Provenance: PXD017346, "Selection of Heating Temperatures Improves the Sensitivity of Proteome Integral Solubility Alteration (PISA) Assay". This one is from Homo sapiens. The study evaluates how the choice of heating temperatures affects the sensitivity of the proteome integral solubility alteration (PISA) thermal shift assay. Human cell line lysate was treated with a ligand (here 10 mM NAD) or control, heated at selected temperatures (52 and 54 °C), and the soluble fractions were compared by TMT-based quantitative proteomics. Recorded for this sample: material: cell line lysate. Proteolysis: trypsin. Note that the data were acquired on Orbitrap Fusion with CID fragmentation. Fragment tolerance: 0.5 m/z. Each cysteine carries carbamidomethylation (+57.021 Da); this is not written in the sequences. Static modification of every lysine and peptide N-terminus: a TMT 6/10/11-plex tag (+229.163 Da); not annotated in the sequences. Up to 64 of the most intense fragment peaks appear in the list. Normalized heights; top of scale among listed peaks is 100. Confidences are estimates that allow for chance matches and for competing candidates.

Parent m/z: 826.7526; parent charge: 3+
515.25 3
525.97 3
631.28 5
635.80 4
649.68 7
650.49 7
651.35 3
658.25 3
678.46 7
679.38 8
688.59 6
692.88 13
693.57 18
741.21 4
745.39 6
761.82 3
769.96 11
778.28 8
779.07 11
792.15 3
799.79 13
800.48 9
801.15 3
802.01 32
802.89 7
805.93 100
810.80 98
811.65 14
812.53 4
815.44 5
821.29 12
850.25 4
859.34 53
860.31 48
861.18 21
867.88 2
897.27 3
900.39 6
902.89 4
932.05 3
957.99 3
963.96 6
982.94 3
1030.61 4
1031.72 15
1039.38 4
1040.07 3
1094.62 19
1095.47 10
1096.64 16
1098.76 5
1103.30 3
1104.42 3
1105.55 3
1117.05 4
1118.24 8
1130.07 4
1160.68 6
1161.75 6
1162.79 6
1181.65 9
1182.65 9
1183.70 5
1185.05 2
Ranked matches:
1. SGWAIDPFGHSPTM[+15.9949]AYLLNR - 99%
PTMs: oxidation on M14
Chemical formula: C110[13C]4H169N28[15N]O31S
Theoretical neutral mass: 2477.2365 Da
Precursor mass error: -0.2 ppm
Cleavages seen: 8 of 19
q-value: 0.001
Protein: Alpha-mannosidase 2 (MAN2A1, Q16706)
Interpreted peaks:
515.25 3 y4
525.97 3 ?
631.28 5 b4
635.80 4 ?
649.68 7 ?
650.49 7 ?
651.35 3 ?
658.25 3 ?
678.46 7 y5
679.38 8 ?
688.59 6 y12^2
692.88 13 b11^2
693.57 18 ?
741.21 4 ?
745.39 6 ?
761.82 3 ?
769.96 11 ?
778.28 8 ?
779.07 11 ?
792.15 3 ?
799.79 13 ?
800.48 9 ?
801.15 3 ?
802.01 32 ?
802.89 7 ?
805.93 100 ?
810.80 98 y14^2
811.65 14 ?
812.53 4 ?
815.44 5 ?
821.29 12 ?
850.25 4 ?
859.34 53 b6
860.31 48 ?
861.18 21 ?
867.88 2 ?
897.27 3 ?
900.39 6 ?
902.89 4 ?
932.05 3 ?
957.99 3 ?
963.96 6 ?
982.94 3 ?
1030.61 4 ?
1031.72 15 ?
1039.38 4 ?
1040.07 3 ?
1094.62 19 y9
1095.47 10 y9 iso1
1096.64 16 ?
1098.76 5 ?
1103.30 3 ?
1104.42 3 ?
1105.55 3 ?
1117.05 4 ?
1118.24 8 ?
1130.07 4 ?
1160.68 6 b9
1161.75 6 ?
1162.79 6 ?
1181.65 9 y10
1182.65 9 ?
1183.70 5 ?
1185.05 2 ?